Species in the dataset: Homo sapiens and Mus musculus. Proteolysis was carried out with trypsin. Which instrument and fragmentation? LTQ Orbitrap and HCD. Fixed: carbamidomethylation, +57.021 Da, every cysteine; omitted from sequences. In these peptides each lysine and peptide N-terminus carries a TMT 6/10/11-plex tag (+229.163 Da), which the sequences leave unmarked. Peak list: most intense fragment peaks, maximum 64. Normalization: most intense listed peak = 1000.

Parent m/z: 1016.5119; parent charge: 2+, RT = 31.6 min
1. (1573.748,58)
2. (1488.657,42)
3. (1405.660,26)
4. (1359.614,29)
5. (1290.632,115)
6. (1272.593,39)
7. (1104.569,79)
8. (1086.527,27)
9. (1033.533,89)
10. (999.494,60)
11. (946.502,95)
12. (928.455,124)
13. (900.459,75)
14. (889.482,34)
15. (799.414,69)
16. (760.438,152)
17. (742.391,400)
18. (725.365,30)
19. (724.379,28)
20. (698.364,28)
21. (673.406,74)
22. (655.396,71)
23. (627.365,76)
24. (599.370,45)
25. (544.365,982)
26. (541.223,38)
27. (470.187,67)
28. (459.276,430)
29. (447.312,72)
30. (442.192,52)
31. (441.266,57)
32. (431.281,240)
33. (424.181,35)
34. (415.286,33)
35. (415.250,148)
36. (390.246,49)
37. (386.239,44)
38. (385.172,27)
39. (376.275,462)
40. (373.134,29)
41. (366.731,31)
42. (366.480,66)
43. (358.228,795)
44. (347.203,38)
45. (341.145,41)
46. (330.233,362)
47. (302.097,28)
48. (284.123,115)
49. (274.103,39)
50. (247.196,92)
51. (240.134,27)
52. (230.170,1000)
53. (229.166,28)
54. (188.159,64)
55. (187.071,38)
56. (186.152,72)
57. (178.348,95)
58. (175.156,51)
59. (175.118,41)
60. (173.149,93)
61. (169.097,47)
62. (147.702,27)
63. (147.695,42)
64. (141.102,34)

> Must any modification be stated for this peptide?
No, none to report.

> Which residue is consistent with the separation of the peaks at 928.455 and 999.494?
The spacing comes out at 71.039. That corresponds to alanine (A), residue mass 71.037.

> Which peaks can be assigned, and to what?
376.275 y1; 447.312 y2; 544.365 y3; 673.406 y4; 760.438 y5; 889.482 y6; 946.502 y7; 1033.533 y8; 1104.569 y9; 1290.632 y11; 1405.660 y12; 1573.748 y14; 358.228 b1; 459.276 b2; 627.365 b4; 742.391 b5; 799.414 b6; 928.455 b7; 999.494 b8; 1086.527 b9; 1272.593 b11; 1359.614 b12; 1488.657 b13; 655.396 y4-H2O; 441.266 b2-H2O; 724.379 b5-H2O; 725.365 b5-NH3; 330.233 a1; 431.281 a2; 599.370 a4; 900.459 a7; 141.102 int(PA-CO); 169.097 int(PA); 187.071 int(AD); 274.103 int(SGE); 284.123 int(PAD); 302.097 int(DGE); 341.145 int(PADG); 373.134 int(ADGE); 385.172 int(TPAD); 470.187 int(PADGE); 541.223 int(PADGEA); 230.170 tag ion

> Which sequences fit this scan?
1) QTPADGEASGESEPAK | 99%

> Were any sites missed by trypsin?
Missed cleavages: none.